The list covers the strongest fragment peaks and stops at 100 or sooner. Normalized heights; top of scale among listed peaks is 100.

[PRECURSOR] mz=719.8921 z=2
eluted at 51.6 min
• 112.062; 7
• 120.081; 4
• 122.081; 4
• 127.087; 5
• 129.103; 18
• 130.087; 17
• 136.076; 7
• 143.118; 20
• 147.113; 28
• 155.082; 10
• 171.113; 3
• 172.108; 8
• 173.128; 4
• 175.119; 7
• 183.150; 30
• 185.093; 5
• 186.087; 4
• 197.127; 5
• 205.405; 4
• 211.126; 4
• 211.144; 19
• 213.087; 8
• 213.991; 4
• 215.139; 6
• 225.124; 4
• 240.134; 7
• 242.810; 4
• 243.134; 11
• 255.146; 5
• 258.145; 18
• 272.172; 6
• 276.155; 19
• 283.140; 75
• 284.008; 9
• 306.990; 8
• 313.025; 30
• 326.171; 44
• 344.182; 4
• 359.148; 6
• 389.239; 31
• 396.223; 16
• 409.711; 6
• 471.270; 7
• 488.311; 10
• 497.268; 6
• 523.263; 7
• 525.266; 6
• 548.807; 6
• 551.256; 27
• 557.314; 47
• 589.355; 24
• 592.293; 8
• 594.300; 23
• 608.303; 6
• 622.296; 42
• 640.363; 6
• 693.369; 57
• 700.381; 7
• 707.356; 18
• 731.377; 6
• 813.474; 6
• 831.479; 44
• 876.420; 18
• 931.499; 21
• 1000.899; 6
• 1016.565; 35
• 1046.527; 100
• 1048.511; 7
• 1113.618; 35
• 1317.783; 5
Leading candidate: PLDPGQLETVLEK
How sure: near certain, 99%
Other contenders: none
PTMs: none
Formula: C64H107N15O22
Calculated monoisotopic mass: 1437.7715 Da
Precursor error: -1.3 ppm
Backbone bonds with an ion: 9 of 12
Taxon: Homo sapiens
Neutral mass: 1437.770 Da
Residues whose order the peaks leave open: P1-L2, G5-Q6, L7-E8
Assigned peaks:
147.113 y1
276.155 y2
389.239 y3
488.311 y4
589.355 y5
831.479 y7
1016.565 y9
1113.618 y10
557.314 y10^2
211.144 b2
326.171 b3
608.303 b6
129.103 y1-18
130.087 y1-17
258.145 y2-18
700.381 y6-18
813.474 y7-18
471.270 y8-18^2
183.150 a2
283.140 int. PGQ
344.182 int. LET
396.223 int. PGQL
525.266 int. PGQLE

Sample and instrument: Origin (species): Homo sapiens. Fragmentation was done with HCD.